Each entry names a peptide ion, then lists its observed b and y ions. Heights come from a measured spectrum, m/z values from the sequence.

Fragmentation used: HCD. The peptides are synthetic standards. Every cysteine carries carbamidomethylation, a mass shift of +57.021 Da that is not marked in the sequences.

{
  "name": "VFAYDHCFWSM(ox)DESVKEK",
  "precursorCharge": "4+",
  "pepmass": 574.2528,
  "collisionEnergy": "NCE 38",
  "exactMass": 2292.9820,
  "peaks": [[147.113, 63, "y1"], [247.144, 64, "b2"], [276.155, 54, "y2"], [295.679, 5, "y5(2+)"], [404.250, 100, "y3"], [503.319, 34, "y4"], [534.747, 11, "y9(2+)"], [590.351, 85, "y5"], [719.393, 64, "y6"], [834.420, 85, "y7"], [1068.488, 39, "y9"]]
}

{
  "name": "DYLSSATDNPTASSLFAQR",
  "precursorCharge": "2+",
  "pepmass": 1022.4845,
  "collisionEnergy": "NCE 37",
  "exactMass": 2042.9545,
  "peaks": [[175.119, 34, "y1"], [279.098, 85, "b2"], [303.178, 13, "y2"], [374.215, 23, "y3"], [392.182, 21, "b3"], [479.214, 6, "b4"], [521.283, 24, "y4"], [539.288, 6, "y10(2+)"], [634.367, 8, "y5"], [721.399, 17, "y6"], [808.431, 36, "y7"], [879.468, 26, "y8"], [980.516, 14, "y9"], [1077.569, 100, "y10"], [1191.612, 45, "y11"], [1306.639, 23, "y12"], [1407.686, 24, "y13"], [1478.723, 13, "y14"], [1565.755, 7, "y15"], [1652.787, 8, "y16"]]
}

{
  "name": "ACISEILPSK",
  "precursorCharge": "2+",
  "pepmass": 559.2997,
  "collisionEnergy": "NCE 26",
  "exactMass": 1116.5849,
  "peaks": [[147.113, 3, "y1"], [232.075, 92, "b2"], [234.145, 4, "y2"], [331.198, 69, "y3"], [345.159, 16, "b3"], [432.191, 3, "b4"], [443.766, 2, "y8(2+)"], [444.282, 18, "y4"], [523.781, 14, "y9(2+)"], [557.366, 12, "y5"], [561.234, 4, "b5"], [674.318, 8, "b6"], [686.408, 14, "y6"], [773.440, 100, "y7"], [787.402, 5, "b7"], [886.524, 97, "y8"], [1046.555, 1, "y9"]]
}

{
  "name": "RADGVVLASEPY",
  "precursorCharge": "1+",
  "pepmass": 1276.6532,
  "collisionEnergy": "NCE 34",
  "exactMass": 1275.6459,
  "peaks": [[182.081, 1, "y1"], [228.146, 7, "b2"], [279.134, 14, "y2"], [343.172, 100, "b3"], [400.194, 4, "b4"], [499.262, 5, "b5"], [598.331, 6, "b6"], [711.415, 6, "b7"], [782.452, 4, "b8"], [869.484, 6, "b9"], [998.527, 34, "b10"], [1095.579, 3, "b11"]]
}

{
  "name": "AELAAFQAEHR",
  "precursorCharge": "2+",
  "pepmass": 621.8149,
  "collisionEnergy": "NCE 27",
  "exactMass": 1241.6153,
  "peaks": [[175.119, 15, "y1"], [201.087, 68, "b2"], [312.178, 23, "y2"], [314.171, 64, "b3"], [320.662, 1, "y5(2+)"], [385.208, 36, "b4"], [394.196, 8, "y6(2+)"], [429.714, 20, "y7(2+)"], [441.220, 14, "y3"], [456.245, 20, "b5"], [465.233, 45, "y8(2+)"], [512.258, 33, "y4"], [521.775, 96, "y9(2+)"], [586.296, 14, "y10(2+)"], [603.314, 9, "b6"], [640.316, 52, "y5"], [731.372, 4, "b7"], [787.385, 98, "y6"], [802.409, 3, "b8"], [858.422, 100, "y7"], [929.459, 77, "y8"], [931.452, 3, "b9"], [1042.543, 29, "y9"], [1068.511, 6, "b10"]]
}

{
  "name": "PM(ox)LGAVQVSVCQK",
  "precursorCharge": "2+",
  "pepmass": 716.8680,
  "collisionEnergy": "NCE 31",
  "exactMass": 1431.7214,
  "peaks": [[147.113, 11, "y1"], [245.095, 100, "b2"], [275.171, 9, "y2"], [358.180, 30, "b3"], [415.201, 12, "b4"], [435.202, 40, "y3"], [486.238, 22, "b5"], [534.270, 14, "y4"], [585.307, 20, "b6"], [621.302, 46, "y5"], [668.342, 5, "y12(2+)"], [713.365, 13, "b7"], [720.371, 27, "y6"], [812.433, 9, "b8"], [848.429, 35, "y7"], [899.466, 2, "b9"], [947.498, 36, "y8"], [998.534, 1, "b10"], [1018.535, 14, "y9"], [1075.556, 54, "y10"], [1158.565, 2, "b11"], [1188.641, 57, "y11"], [1335.676, 5, "y12"]]
}

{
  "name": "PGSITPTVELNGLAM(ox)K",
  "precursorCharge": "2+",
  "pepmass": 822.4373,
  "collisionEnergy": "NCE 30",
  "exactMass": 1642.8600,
  "peaks": [[147.113, 9, "y1"], [155.081, 21, "b2"], [242.114, 55, "b3"], [294.148, 12, "y2"], [355.198, 33, "b4"], [365.185, 14, "y3"], [456.245, 44, "b5"], [478.269, 4, "y4"], [535.291, 16, "y5"], [546.292, 3, "y10(2+)"], [553.298, 3, "b6"], [594.818, 12, "y11(2+)"], [645.342, 10, "y12(2+)"], [649.334, 12, "y6"], [654.346, 4, "b7"], [753.414, 7, "b8"], [762.418, 11, "y7"], [882.457, 4, "b9"], [891.460, 18, "y8"], [990.529, 6, "y9"], [1091.577, 5, "y10"], [1188.629, 100, "y11"], [1289.677, 30, "y12"], [1402.761, 4, "y13"], [1489.793, 3, "y14"]]
}